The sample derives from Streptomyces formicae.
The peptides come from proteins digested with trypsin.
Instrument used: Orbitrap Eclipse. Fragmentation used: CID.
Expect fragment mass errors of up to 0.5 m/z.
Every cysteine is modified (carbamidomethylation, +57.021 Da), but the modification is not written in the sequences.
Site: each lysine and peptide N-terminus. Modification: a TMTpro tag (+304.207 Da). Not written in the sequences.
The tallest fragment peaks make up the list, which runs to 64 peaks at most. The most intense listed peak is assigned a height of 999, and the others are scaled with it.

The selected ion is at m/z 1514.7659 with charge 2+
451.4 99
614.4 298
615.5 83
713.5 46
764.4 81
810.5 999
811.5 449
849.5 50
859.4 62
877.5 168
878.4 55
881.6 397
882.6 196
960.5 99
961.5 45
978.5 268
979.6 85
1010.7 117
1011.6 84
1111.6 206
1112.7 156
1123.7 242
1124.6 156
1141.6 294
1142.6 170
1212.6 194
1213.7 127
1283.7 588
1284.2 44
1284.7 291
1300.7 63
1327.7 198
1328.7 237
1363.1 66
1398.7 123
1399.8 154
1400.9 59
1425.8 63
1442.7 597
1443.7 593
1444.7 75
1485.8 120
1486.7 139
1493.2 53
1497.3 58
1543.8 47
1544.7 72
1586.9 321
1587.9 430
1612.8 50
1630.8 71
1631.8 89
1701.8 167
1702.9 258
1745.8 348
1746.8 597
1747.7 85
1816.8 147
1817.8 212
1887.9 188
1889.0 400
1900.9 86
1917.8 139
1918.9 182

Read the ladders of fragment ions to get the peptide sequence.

A precursor at m/z 1514.7659 with charge 2+ means a neutral mass of 3027.517 Da.

We read the y series from the C-terminus, starting from water plus a proton (19.018):
y1 451.4: +432.4 = K(+304.21)
y2 614.4: +163.0 = Y
y3 713.5: +99.1 = V
y4 810.5: +97.0 = P
y5 881.6: +71.1 = A
y6 1010.7: +129.1 = E
y7 1111.6: +100.9 = T
y8 1212.6: +101.0 = T
y9 1283.7: +71.1 = A
y10 1398.7: +115.0 = D
y11 1485.8: +87.1 = S
y12 1586.9: +101.1 = T
y13 1701.8: +114.9 = D
y14 1887.9: +186.1 = W
Gap from the last y ion to MH+: 1140.6 = a gap, left open

The b series goes from the N-terminus, and its starting value is a proton (1.007):
b(n) 764.4: +763.4 = a gap, left open
b(n) 877.5: +113.1 = L/I
b(n) 978.5: +101.0 = T
b(n) 1141.6: +163.1 = Y
b(n) 1327.7: +186.1 = W
b(n) 1442.7: +115.0 = D
b(n) 1543.8: +101.1 = T
b(n) 1630.8: +87.0 = S
b(n) 1745.8: +115.0 = D
b(n) 1816.8: +71.0 = A
b(n) 1917.8: +101.0 = T

These singly charged ions give only part of the sequence: {763.4}LTYWDTSDATTEAPVYK. Any L could be I.

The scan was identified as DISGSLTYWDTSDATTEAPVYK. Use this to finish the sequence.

Gap 763.4 -> (tmtpro)-DISGS (763.404)
Its calculated mass is 3027.521 Da, and the precursor gives 3027.517.

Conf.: very strong, 99%
Explained peaks: y1 (451.4); y2 (614.4); y2 isotope (615.5); y3 (713.5); b5 (764.4); y4 (810.5); y4 isotope (811.5); a6 (849.5); b6-H2O (859.4); b6 (877.5); b6 isotope (878.4); y5 (881.6); y5 isotope (882.6); b7-H2O (960.5); b7 (978.5); b7 isotope (979.6); y6 (1010.7); y6 isotope (1011.6); y7 (1111.6); y7 isotope (1112.7); b8-H2O (1123.7); b8-H2O isotope (1124.6); b8 (1141.6); b8 isotope (1142.6); y8 (1212.6); y8 isotope (1213.7); y9 (1283.7); b9 (1327.7); y10 (1398.7); b10-NH3 (1425.8); b10 (1442.7); b10 isotope (1443.7); y11 (1485.8); y11 isotope (1486.7); b11 (1543.8); y12 (1586.9); b12-H2O (1612.8); b12 (1630.8); b12 isotope (1631.8); y13 (1701.8); b13 (1745.8); b14 (1816.8); y14 (1887.9); b15 (1917.8); b15 isotope (1918.9)